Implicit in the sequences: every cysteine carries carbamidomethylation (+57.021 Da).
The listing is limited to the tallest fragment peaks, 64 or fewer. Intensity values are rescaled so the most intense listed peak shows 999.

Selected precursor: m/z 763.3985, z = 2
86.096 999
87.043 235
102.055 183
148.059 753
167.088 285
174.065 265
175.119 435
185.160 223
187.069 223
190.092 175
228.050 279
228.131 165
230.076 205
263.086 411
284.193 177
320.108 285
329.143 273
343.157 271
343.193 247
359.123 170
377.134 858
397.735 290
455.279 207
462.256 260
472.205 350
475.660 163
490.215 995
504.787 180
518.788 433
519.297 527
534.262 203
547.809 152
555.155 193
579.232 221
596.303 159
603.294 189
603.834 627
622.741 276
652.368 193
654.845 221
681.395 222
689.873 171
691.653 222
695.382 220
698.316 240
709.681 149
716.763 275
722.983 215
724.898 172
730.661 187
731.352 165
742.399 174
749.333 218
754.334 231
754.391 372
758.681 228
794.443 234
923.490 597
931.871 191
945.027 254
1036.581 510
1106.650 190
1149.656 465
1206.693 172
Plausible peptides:
#1 TK[+43.0058]SHVVVEIIGGDE - 0.45
#2 [+43.0058]-TKSHVVVEIIGGDE - 0.25
Positional isomers that this scan does not fully resolve.
Observed mass: 1524.782 Da
Peak identities, assuming the first:
86.096,imm(L/I)
102.055,imm(E)
148.059,y1
230.076,internal-GGD
263.086,y2
320.108,y3
343.157,b3-NH3
359.123,y4-H2O
377.134,y4
397.735,b7^2
462.256,b8^2
472.205,y5-H2O
490.215,y5
518.788,b9^2
596.303,b5
603.294,y6
603.834,b11^2
689.873,b13^2
695.382,b6
754.391,precursor-H2O^2
794.443,b7
923.490,b8
1036.581,b9
1149.656,b10
1206.693,b11

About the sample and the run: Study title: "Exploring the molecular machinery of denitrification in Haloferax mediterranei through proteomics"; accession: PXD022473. The sample was prepared from Haloferax mediterranei ATCC 33500. Conditions of this sample: strain: R-4 (ATCC 33500); material: membrane fraction (detergent micelles); genotype: wild type; treatment: anaerobic with 50 mM nitrate (denitrifying); time: 6 days anaerobic incubation; medium: 20% salt water with 0.5% yeast extract; extract: Triton X-100 solubilised membrane proteins; method: reversed-phase peptide LC, positive ESI QTOF, Auto MS/MS. enzyme=trypsin. Fragmentation: CID.